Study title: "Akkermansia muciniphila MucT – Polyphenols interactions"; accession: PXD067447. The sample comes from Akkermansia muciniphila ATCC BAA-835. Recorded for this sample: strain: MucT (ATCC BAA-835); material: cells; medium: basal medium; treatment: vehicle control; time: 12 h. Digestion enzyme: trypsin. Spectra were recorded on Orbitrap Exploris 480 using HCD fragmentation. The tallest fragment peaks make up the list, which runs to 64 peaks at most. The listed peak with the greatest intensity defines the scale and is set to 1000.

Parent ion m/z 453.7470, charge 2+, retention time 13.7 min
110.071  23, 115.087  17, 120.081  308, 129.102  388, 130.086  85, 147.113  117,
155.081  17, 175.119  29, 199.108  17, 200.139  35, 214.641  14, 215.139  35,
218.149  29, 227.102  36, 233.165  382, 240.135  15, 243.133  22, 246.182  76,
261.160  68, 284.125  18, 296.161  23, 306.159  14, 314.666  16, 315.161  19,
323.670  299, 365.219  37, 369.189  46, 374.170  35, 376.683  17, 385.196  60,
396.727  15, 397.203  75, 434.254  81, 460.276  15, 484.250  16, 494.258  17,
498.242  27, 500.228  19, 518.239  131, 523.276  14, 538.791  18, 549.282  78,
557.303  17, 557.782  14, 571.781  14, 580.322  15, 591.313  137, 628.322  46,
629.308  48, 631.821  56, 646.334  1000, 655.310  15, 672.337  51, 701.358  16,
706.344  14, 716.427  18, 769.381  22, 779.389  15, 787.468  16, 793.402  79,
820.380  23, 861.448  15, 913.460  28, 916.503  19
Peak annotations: 147.113 -> y1 +K, 434.254 -> y3 +RM, 549.282 -> y4 +D, 646.334 -> y5 +P, 323.670 -> y5++, 793.402 -> y6 +F, 397.203 -> y6++, 261.160 -> b2 +IF, 129.102 -> y1-H2O, 130.086 -> y1-NH3, 628.322 -> y5-H2O, 629.308 -> y5-NH3, 314.666 -> y5-H2O++, 315.161 -> y5-NH3++, 233.165 -> a2, 369.189 -> PDR internal, 500.228 -> PDRM internal, 120.081 -> imm(F)
Best hit: IFPDRMK
Confidence: 98%
Other candidates: nothing close
Mods: none
Chemical formula: C41H67N11O10S
Theoretical neutral mass: 905.4793 Da
Bond coverage: 5 of 6
Precursor neutral mass: 905.479 Da
Residues whose order the peaks leave open: R5-M6
Probably co-isolated: AKLEEAGAKVDVK (3+, m/z 453.26): 200.139 -> b2, 246.182 -> y2, 460.276 -> y4, 716.427 -> y7, 787.468 -> y8, 916.503 -> y9